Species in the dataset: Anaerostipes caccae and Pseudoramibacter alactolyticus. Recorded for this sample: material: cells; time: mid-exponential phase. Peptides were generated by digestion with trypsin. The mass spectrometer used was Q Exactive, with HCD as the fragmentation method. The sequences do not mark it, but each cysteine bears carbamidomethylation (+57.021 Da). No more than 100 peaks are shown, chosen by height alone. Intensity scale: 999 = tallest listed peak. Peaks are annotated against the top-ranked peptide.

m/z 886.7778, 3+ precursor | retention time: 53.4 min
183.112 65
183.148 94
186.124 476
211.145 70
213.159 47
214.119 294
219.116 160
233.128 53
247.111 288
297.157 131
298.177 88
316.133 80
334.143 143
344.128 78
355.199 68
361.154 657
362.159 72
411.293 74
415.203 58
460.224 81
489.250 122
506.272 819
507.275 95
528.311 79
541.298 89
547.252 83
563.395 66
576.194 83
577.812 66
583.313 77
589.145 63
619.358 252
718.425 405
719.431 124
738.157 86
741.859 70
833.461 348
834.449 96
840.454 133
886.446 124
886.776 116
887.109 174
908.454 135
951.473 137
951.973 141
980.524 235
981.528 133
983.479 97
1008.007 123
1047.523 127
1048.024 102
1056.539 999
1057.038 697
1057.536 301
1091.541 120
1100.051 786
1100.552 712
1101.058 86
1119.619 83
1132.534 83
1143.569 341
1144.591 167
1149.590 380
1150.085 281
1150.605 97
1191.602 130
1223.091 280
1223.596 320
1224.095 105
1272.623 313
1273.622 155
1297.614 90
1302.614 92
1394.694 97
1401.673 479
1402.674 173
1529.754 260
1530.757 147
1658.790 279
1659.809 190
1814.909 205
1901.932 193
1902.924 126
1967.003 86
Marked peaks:
506.272 y_4
619.358 y_5 +L
718.425 y_6 +V
833.461 y_7 +D
980.524 y_8 +F
1143.569 y_9 +Y
1272.623 y_10 +E
1401.673 y_11 +E
1529.754 y_12 +K
1658.790 y_13 +E
1814.909 y_15 +GV
1901.932 y_16 +S
951.473 y_16^2+
1008.007 y_17^2+ +L
1056.539 y_18^2+ +P
1100.051 y_19^2+ +S
1149.590 y_20^2+ +V
1223.091 y_21^2+ +M(+15.99)
214.119 b_2 +NV
361.154 b_3 +M(+15.99)
460.224 b_4 +V
547.252 b_5 +S
489.250 y_4-NH3
1047.523 y_18-H2O^2+
1091.541 y_19-NH3^2+
297.157 b_3-CH4SO
344.128 b_3-NH3
983.479 b_10-NH3
186.124 a_2
886.776 precursor^3+
183.148 int. PL-CO
211.145 int. PL
213.159 int. VL
219.116 int. VM(+15.99)-CO
247.111 int. VM(+15.99)
298.177 int. SPL
316.133 int. M(+15.99)VS-H2O
334.143 int. M(+15.99)VS
355.199 int. PLSG
583.313 int. PLSGVE
362.159 b_3 M+1
507.275 y_4 M+1
719.431 y_6 M+1
887.109 precursor^3+ M+1
951.973 y_16^2+ M+1
981.528 y_8 M+1
1048.024 y_18-H2O^2+ M+1
1057.038 y_18^2+ M+1
1057.536 y_18^2+ M+2
1100.552 y_19^2+ M+1
1101.058 y_19^2+ M+2
1150.085 y_20^2+ M+1
1223.596 y_21^2+ M+1
1224.095 y_21^2+ M+2
1273.622 y_10 M+1
1402.674 y_11 M+1
1530.757 y_12 M+1
1902.924 y_16 M+1
Peptide: NVM(+15.99)VSPLSGVEKEEYFDVLPYAR
Probability correct: 0.99
Modified residues: oxidation on M3; Calculated monoisotopic mass: 2657.3047 Da; Intensity explained: 85%; Backbone bonds with an ion: 17 of 22; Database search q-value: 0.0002; Measured neutral mass: 2657.312 Da; Order not fixed by the main ion series: N1-V2, G9-V10, P20-R23